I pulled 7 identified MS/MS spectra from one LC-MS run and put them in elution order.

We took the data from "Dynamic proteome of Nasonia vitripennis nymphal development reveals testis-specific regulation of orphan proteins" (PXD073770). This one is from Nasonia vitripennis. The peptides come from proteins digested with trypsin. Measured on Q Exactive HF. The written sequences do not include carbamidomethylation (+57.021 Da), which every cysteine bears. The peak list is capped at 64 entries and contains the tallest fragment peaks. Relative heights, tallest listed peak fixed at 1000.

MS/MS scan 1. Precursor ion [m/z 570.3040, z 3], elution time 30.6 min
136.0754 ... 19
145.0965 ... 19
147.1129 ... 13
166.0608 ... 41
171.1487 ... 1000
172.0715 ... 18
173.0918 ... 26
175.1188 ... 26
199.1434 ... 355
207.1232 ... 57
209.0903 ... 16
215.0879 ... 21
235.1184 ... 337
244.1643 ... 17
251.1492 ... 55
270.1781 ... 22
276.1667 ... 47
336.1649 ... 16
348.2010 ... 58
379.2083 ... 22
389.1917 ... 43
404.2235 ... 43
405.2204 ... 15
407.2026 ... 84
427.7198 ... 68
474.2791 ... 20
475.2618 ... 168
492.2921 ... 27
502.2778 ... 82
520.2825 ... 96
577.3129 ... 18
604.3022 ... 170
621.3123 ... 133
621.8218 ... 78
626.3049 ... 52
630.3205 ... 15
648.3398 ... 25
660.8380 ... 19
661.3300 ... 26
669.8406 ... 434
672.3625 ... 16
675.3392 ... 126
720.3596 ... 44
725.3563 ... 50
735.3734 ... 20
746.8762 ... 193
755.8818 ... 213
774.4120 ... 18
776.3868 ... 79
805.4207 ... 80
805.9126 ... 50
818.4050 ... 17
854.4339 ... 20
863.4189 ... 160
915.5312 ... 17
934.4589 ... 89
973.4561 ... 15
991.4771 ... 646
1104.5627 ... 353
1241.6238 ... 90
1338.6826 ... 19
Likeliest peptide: VVATPHLGASTAEAQTR - firm, 99%
Fragment ions:
136.0754 ... 19 unassigned
145.0965 ... 19 internal AT-CO
147.1129 ... 13 unassigned
166.0608 ... 41 unassigned
171.1487 ... 1000 a2
172.0715 ... 18 unassigned
173.0918 ... 26 internal AT
175.1188 ... 26 y1
199.1434 ... 355 b2
207.1232 ... 57 internal PH-CO
209.0903 ... 16 unassigned
215.0879 ... 21 unassigned
235.1184 ... 337 internal PH
244.1643 ... 17 unassigned
251.1492 ... 55 internal HL
270.1781 ... 22 b3
276.1667 ... 47 y2
336.1649 ... 16 internal TPH
348.2010 ... 58 internal PHL
379.2083 ... 22 internal HLGA
389.1917 ... 43 unassigned
404.2235 ... 43 y3
405.2204 ... 15 internal PHLG
407.2026 ... 84 internal ATPH
427.7198 ... 68 unassigned
474.2791 ... 20 unassigned
475.2618 ... 168 y4
492.2921 ... 27 unassigned
502.2778 ... 82 unassigned
520.2825 ... 96 unassigned
577.3129 ... 18 unassigned
604.3022 ... 170 y5
621.3123 ... 133 y12(2+)
621.8218 ... 78 unassigned
626.3049 ... 52 unassigned
630.3205 ... 15 unassigned
648.3398 ... 25 unassigned
660.8380 ... 19 y13-H2O(2+)
661.3300 ... 26 y13-NH3(2+)
669.8406 ... 434 y13(2+)
672.3625 ... 16 unassigned
675.3392 ... 126 y6
720.3596 ... 44 y14(2+)
725.3563 ... 50 unassigned
735.3734 ... 20 unassigned
746.8762 ... 193 y15-H2O(2+)
755.8818 ... 213 y15(2+)
774.4120 ... 18 unassigned
776.3868 ... 79 y7
805.4207 ... 80 y16(2+)
805.9126 ... 50 unassigned
818.4050 ... 17 unassigned
854.4339 ... 20 unassigned
863.4189 ... 160 y8
915.5312 ... 17 unassigned
934.4589 ... 89 y9
973.4561 ... 15 y10-H2O
991.4771 ... 646 y10
1104.5627 ... 353 y11
1241.6238 ... 90 y12
1338.6826 ... 19 y13

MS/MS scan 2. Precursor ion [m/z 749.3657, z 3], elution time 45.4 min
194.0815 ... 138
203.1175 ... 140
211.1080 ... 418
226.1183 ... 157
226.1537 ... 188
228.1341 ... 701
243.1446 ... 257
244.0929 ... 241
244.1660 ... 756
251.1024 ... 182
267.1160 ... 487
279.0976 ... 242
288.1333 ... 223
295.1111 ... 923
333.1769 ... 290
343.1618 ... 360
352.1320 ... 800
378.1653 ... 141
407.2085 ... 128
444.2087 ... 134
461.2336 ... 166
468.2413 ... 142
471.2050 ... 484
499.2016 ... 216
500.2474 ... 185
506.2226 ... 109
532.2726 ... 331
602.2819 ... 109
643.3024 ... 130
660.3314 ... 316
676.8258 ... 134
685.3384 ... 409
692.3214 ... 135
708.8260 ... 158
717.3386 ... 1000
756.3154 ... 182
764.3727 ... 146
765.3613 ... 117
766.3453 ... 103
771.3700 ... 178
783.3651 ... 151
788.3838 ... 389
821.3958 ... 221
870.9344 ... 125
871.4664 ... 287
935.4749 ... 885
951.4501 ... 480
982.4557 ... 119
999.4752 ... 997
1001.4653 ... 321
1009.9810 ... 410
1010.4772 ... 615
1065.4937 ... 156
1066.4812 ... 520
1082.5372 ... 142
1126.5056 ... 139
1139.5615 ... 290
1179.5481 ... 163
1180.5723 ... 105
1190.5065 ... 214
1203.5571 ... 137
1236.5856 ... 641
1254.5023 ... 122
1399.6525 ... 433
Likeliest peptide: VQDYVNKYGLDYQQAQGEK - firm, 99%
Fragment ions:
194.0815 ... 138 unassigned
203.1175 ... 140 unassigned
211.1080 ... 418 b2-NH3
226.1183 ... 157 unassigned
226.1537 ... 188 unassigned
228.1341 ... 701 b2
243.1446 ... 257 unassigned
244.0929 ... 241 unassigned
244.1660 ... 756 unassigned
251.1024 ... 182 unassigned
267.1160 ... 487 unassigned
279.0976 ... 242 unassigned
288.1333 ... 223 unassigned
295.1111 ... 923 unassigned
333.1769 ... 290 y3
343.1618 ... 360 b3
352.1320 ... 800 unassigned
378.1653 ... 141 internal DYV
407.2085 ... 128 unassigned
444.2087 ... 134 y4-NH3
461.2336 ... 166 y4
468.2413 ... 142 unassigned
471.2050 ... 484 unassigned
499.2016 ... 216 unassigned
500.2474 ... 185 unassigned
506.2226 ... 109 b4
532.2726 ... 331 y5
602.2819 ... 109 unassigned
643.3024 ... 130 y6-NH3
660.3314 ... 316 y6
676.8258 ... 134 unassigned
685.3384 ... 409 unassigned
692.3214 ... 135 unassigned
708.8260 ... 158 unassigned
717.3386 ... 1000 unassigned
756.3154 ... 182 unassigned
764.3727 ... 146 y13(2+)
765.3613 ... 117 unassigned
766.3453 ... 103 unassigned
771.3700 ... 178 y7-NH3
783.3651 ... 151 unassigned
788.3838 ... 389 y7
821.3958 ... 221 y14(2+)
870.9344 ... 125 y15(2+)
871.4664 ... 287 unassigned
935.4749 ... 885 unassigned
951.4501 ... 480 y8
982.4557 ... 119 unassigned
999.4752 ... 997 unassigned
1001.4653 ... 321 y17-NH3(2+)
1009.9810 ... 410 y17(2+)
1010.4772 ... 615 b8
1065.4937 ... 156 y18-NH3(2+)
1066.4812 ... 520 y9
1082.5372 ... 142 unassigned
1126.5056 ... 139 unassigned
1139.5615 ... 290 unassigned
1179.5481 ... 163 y10
1180.5723 ... 105 unassigned
1190.5065 ... 214 unassigned
1203.5571 ... 137 unassigned
1236.5856 ... 641 y11
1254.5023 ... 122 unassigned
1399.6525 ... 433 y12

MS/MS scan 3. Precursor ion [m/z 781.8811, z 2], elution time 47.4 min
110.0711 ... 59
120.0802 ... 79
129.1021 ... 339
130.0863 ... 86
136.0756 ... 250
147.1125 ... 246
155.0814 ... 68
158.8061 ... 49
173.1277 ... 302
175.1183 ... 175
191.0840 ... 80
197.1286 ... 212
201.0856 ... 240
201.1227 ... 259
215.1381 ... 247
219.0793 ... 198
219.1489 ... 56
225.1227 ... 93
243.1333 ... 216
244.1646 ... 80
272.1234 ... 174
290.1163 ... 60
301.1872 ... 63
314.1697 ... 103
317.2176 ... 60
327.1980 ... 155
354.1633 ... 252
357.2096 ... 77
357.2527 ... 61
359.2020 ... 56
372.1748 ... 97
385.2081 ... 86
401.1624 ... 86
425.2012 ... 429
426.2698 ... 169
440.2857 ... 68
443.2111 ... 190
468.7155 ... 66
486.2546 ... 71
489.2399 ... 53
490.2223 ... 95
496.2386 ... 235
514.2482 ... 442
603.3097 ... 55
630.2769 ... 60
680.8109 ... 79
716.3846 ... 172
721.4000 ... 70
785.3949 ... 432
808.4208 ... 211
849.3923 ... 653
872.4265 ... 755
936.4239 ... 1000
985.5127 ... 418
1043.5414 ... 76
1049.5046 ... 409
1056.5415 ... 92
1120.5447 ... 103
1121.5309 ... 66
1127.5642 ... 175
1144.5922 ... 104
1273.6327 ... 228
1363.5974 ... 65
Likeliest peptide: M(ox)AAETNNVLLDAER - good, 90%
Fragment ions:
110.0711 ... 59 unassigned
120.0802 ... 79 unassigned
129.1021 ... 339 unassigned
130.0863 ... 86 unassigned
136.0756 ... 250 unassigned
147.1125 ... 246 unassigned
155.0814 ... 68 b2-CH4SO
158.8061 ... 49 unassigned
173.1277 ... 302 unassigned
175.1183 ... 175 y1
191.0840 ... 80 a2
197.1286 ... 212 unassigned
201.0856 ... 240 unassigned
201.1227 ... 259 unassigned
215.1381 ... 247 unassigned
219.0793 ... 198 b2
219.1489 ... 56 unassigned
225.1227 ... 93 unassigned
243.1333 ... 216 unassigned
244.1646 ... 80 unassigned
272.1234 ... 174 unassigned
290.1163 ... 60 b3
301.1872 ... 63 unassigned
314.1697 ... 103 unassigned
317.2176 ... 60 unassigned
327.1980 ... 155 unassigned
354.1633 ... 252 unassigned
357.2096 ... 77 unassigned
357.2527 ... 61 unassigned
359.2020 ... 56 unassigned
372.1748 ... 97 unassigned
385.2081 ... 86 unassigned
401.1624 ... 86 unassigned
425.2012 ... 429 unassigned
426.2698 ... 169 unassigned
440.2857 ... 68 unassigned
443.2111 ... 190 unassigned
468.7155 ... 66 unassigned
486.2546 ... 71 unassigned
489.2399 ... 53 unassigned
490.2223 ... 95 y4
496.2386 ... 235 unassigned
514.2482 ... 442 unassigned
603.3097 ... 55 y5
630.2769 ... 60 unassigned
680.8109 ... 79 unassigned
716.3846 ... 172 y6
721.4000 ... 70 unassigned
785.3949 ... 432 unassigned
808.4208 ... 211 unassigned
849.3923 ... 653 unassigned
872.4265 ... 755 unassigned
936.4239 ... 1000 unassigned
985.5127 ... 418 unassigned
1043.5414 ... 76 y9
1049.5046 ... 409 unassigned
1056.5415 ... 92 unassigned
1120.5447 ... 103 unassigned
1121.5309 ... 66 unassigned
1127.5642 ... 175 y10-NH3
1144.5922 ... 104 y10
1273.6327 ... 228 y11
1363.5974 ... 65 unassigned

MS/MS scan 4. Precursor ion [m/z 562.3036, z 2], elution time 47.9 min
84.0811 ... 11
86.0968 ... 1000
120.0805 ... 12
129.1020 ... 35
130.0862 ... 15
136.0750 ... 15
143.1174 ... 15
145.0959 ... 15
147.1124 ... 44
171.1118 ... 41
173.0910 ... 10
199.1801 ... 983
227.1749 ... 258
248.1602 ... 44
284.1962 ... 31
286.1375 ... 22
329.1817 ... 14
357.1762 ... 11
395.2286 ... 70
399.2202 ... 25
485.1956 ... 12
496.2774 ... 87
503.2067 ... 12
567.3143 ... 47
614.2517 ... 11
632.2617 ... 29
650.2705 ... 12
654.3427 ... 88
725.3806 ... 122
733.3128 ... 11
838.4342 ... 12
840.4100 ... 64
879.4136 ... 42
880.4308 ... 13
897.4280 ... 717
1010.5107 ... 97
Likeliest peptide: LLGDASATFTK - firm, 99%
Fragment ions:
84.0811 ... 11 K-NH3 immonium
86.0968 ... 1000 L/I immonium
120.0805 ... 12 F immonium
129.1020 ... 35 y1-H2O
130.0862 ... 15 y1-NH3
136.0750 ... 15 unassigned
143.1174 ... 15 internal LG-CO
145.0959 ... 15 internal AT-CO
147.1124 ... 44 y1
171.1118 ... 41 internal LG
173.0910 ... 10 internal AT
199.1801 ... 983 a2
227.1749 ... 258 b2
248.1602 ... 44 y2
284.1962 ... 31 b3
286.1375 ... 22 internal LGD
329.1817 ... 14 unassigned
357.1762 ... 11 internal LGDA
395.2286 ... 70 y3
399.2202 ... 25 b4
485.1956 ... 12 unassigned
496.2774 ... 87 y4
503.2067 ... 12 unassigned
567.3143 ... 47 y5
614.2517 ... 11 unassigned
632.2617 ... 29 unassigned
650.2705 ... 12 unassigned
654.3427 ... 88 y6
725.3806 ... 122 y7
733.3128 ... 11 unassigned
838.4342 ... 12 unassigned
840.4100 ... 64 y8
879.4136 ... 42 y9-H2O
880.4308 ... 13 unassigned
897.4280 ... 717 y9
1010.5107 ... 97 y10

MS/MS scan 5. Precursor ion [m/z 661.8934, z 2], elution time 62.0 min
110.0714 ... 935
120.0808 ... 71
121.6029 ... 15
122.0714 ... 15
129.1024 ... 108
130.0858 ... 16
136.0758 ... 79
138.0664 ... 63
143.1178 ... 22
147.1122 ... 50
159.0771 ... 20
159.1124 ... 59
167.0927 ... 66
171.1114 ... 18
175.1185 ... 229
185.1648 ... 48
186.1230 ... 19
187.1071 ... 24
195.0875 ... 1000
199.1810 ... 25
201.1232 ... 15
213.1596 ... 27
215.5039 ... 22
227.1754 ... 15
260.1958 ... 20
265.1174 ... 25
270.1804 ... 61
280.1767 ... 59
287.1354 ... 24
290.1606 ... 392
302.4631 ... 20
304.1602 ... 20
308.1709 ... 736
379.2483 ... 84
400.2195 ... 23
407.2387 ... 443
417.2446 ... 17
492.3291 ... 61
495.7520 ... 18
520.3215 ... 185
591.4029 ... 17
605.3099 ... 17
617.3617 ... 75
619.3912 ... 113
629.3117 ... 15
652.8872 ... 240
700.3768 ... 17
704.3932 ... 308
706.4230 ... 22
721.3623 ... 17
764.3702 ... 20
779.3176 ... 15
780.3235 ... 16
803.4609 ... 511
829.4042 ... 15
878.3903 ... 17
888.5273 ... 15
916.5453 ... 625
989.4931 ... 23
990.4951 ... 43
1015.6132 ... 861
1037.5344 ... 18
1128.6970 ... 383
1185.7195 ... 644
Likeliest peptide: HGIVIVSSILER - firm, 99%
Fragment ions:
110.0714 ... 935 H immonium
120.0808 ... 71 unassigned
121.6029 ... 15 unassigned
122.0714 ... 15 unassigned
129.1024 ... 108 unassigned
130.0858 ... 16 unassigned
136.0758 ... 79 unassigned
138.0664 ... 63 unassigned
143.1178 ... 22 internal GI-CO
147.1122 ... 50 unassigned
159.0771 ... 20 unassigned
159.1124 ... 59 internal VS-CO
167.0927 ... 66 a2
171.1114 ... 18 internal GI
175.1185 ... 229 y1
185.1648 ... 48 internal IV-CO
186.1230 ... 19 unassigned
187.1071 ... 24 internal VS
195.0875 ... 1000 b2
199.1810 ... 25 internal IL-CO
201.1232 ... 15 internal SI
213.1596 ... 27 internal IV
215.5039 ... 22 unassigned
227.1754 ... 15 internal IL
260.1958 ... 20 unassigned
265.1174 ... 25 unassigned
270.1804 ... 61 internal GIV
280.1767 ... 59 a3
287.1354 ... 24 y2-NH3
290.1606 ... 392 b3-H2O
302.4631 ... 20 unassigned
304.1602 ... 20 y2
308.1709 ... 736 b3
379.2483 ... 84 unassigned
400.2195 ... 23 y3-NH3
407.2387 ... 443 b4
417.2446 ... 17 y3
492.3291 ... 61 a5
495.7520 ... 18 unassigned
520.3215 ... 185 b5
591.4029 ... 17 unassigned
605.3099 ... 17 unassigned
617.3617 ... 75 y5
619.3912 ... 113 b6
629.3117 ... 15 unassigned
652.8872 ... 240 parent-H2O(2+)
700.3768 ... 17 unassigned
704.3932 ... 308 y6
706.4230 ... 22 b7
721.3623 ... 17 unassigned
764.3702 ... 20 unassigned
779.3176 ... 15 unassigned
780.3235 ... 16 unassigned
803.4609 ... 511 y7
829.4042 ... 15 unassigned
878.3903 ... 17 unassigned
888.5273 ... 15 b9-H2O
916.5453 ... 625 y8
989.4931 ... 23 unassigned
990.4951 ... 43 unassigned
1015.6132 ... 861 y9
1037.5344 ... 18 unassigned
1128.6970 ... 383 y10
1185.7195 ... 644 y11

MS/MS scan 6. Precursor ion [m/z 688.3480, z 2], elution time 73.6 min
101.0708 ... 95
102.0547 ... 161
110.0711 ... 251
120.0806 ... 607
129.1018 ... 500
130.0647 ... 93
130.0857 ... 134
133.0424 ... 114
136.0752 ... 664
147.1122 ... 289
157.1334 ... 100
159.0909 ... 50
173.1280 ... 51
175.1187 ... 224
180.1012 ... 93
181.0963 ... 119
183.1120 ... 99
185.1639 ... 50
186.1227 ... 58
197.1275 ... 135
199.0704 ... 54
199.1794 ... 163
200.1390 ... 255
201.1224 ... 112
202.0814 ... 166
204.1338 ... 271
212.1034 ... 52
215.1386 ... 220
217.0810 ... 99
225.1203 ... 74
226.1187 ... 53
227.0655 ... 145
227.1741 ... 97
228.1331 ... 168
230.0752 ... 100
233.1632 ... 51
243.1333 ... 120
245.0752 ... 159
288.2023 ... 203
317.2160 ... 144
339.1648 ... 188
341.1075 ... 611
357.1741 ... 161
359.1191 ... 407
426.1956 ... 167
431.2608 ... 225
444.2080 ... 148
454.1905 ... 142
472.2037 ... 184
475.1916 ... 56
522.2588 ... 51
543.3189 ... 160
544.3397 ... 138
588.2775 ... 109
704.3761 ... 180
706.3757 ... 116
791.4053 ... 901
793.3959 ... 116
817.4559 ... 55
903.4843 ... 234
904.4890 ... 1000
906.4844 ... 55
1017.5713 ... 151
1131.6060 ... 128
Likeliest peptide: EDNLLSCINLGK - firm, 99%
Fragment ions:
101.0708 ... 95 unassigned
102.0547 ... 161 a1
110.0711 ... 251 unassigned
120.0806 ... 607 unassigned
129.1018 ... 500 y1-H2O
130.0647 ... 93 unassigned
130.0857 ... 134 y1-NH3
133.0424 ... 114 C(cam) immonium
136.0752 ... 664 unassigned
147.1122 ... 289 y1
157.1334 ... 100 unassigned
159.0909 ... 50 unassigned
173.1280 ... 51 internal LS-CO
175.1187 ... 224 unassigned
180.1012 ... 93 unassigned
181.0963 ... 119 unassigned
183.1120 ... 99 internal LS-H2O
185.1639 ... 50 unassigned
186.1227 ... 58 y2-H2O
197.1275 ... 135 unassigned
199.0704 ... 54 unassigned
199.1794 ... 163 internal LL-CO
200.1390 ... 255 internal NL-CO
201.1224 ... 112 internal LS
202.0814 ... 166 internal DN-CO
204.1338 ... 271 y2
212.1034 ... 52 unassigned
215.1386 ... 220 unassigned
217.0810 ... 99 a2
225.1203 ... 74 unassigned
226.1187 ... 53 unassigned
227.0655 ... 145 b2-H2O
227.1741 ... 97 internal LL
228.1331 ... 168 internal NL
230.0752 ... 100 internal DN
233.1632 ... 51 unassigned
243.1333 ... 120 unassigned
245.0752 ... 159 b2
288.2023 ... 203 unassigned
317.2160 ... 144 y3
339.1648 ... 188 unassigned
341.1075 ... 611 b3-H2O
357.1741 ... 161 unassigned
359.1191 ... 407 b3
426.1956 ... 167 unassigned
431.2608 ... 225 y4
444.2080 ... 148 a4
454.1905 ... 142 b4-H2O
472.2037 ... 184 b4
475.1916 ... 56 internal SCIN
522.2588 ... 51 unassigned
543.3189 ... 160 unassigned
544.3397 ... 138 y5
588.2775 ... 109 unassigned
704.3761 ... 180 y6
706.3757 ... 116 unassigned
791.4053 ... 901 y7
793.3959 ... 116 unassigned
817.4559 ... 55 unassigned
903.4843 ... 234 unassigned
904.4890 ... 1000 y8
906.4844 ... 55 unassigned
1017.5713 ... 151 y9
1131.6060 ... 128 y10

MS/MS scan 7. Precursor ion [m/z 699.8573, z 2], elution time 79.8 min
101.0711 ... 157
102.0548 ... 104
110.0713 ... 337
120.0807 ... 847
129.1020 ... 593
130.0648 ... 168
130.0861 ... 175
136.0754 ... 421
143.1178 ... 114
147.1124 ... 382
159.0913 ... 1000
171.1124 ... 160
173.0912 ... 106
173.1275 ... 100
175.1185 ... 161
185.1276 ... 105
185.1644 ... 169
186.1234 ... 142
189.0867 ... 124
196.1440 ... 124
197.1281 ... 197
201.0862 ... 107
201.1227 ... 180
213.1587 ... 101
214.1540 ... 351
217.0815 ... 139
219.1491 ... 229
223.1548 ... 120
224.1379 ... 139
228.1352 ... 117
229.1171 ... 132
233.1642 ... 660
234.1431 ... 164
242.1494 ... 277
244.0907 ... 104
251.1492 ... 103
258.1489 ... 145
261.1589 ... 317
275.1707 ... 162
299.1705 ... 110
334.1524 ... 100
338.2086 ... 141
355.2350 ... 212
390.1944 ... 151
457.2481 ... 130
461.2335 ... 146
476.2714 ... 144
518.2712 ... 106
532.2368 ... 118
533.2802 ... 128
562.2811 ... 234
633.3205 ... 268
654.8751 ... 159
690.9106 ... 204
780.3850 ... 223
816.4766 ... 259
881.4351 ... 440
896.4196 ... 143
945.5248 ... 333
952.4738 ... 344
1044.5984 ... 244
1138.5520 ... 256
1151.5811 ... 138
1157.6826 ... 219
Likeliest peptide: LFWATFATADQK - firm, 99%
Fragment ions:
101.0711 ... 157 Q immonium
102.0548 ... 104 unassigned
110.0713 ... 337 unassigned
120.0807 ... 847 F immonium
129.1020 ... 593 y1-H2O
130.0648 ... 168 unassigned
130.0861 ... 175 y1-NH3
136.0754 ... 421 unassigned
143.1178 ... 114 unassigned
147.1124 ... 382 y1
159.0913 ... 1000 W immonium
171.1124 ... 160 unassigned
173.0912 ... 106 internal AT
173.1275 ... 100 unassigned
175.1185 ... 161 unassigned
185.1276 ... 105 unassigned
185.1644 ... 169 unassigned
186.1234 ... 142 unassigned
189.0867 ... 124 unassigned
196.1440 ... 124 unassigned
197.1281 ... 197 unassigned
201.0862 ... 107 unassigned
201.1227 ... 180 unassigned
213.1587 ... 101 unassigned
214.1540 ... 351 unassigned
217.0815 ... 139 unassigned
219.1491 ... 229 unassigned
223.1548 ... 120 unassigned
224.1379 ... 139 unassigned
228.1352 ... 117 unassigned
229.1171 ... 132 unassigned
233.1642 ... 660 a2
234.1431 ... 164 unassigned
242.1494 ... 277 unassigned
244.0907 ... 104 internal DQ
251.1492 ... 103 unassigned
258.1489 ... 145 unassigned
261.1589 ... 317 b2
275.1707 ... 162 y2
299.1705 ... 110 unassigned
334.1524 ... 100 internal FW
338.2086 ... 141 unassigned
355.2350 ... 212 unassigned
390.1944 ... 151 y3
457.2481 ... 130 unassigned
461.2335 ... 146 y4
476.2714 ... 144 unassigned
518.2712 ... 106 b4
532.2368 ... 118 unassigned
533.2802 ... 128 unassigned
562.2811 ... 234 y5
633.3205 ... 268 y6
654.8751 ... 159 unassigned
690.9106 ... 204 unassigned
780.3850 ... 223 y7
816.4766 ... 259 unassigned
881.4351 ... 440 y8
896.4196 ... 143 unassigned
945.5248 ... 333 unassigned
952.4738 ... 344 y9
1044.5984 ... 244 unassigned
1138.5520 ... 256 y10
1151.5811 ... 138 unassigned
1157.6826 ... 219 unassigned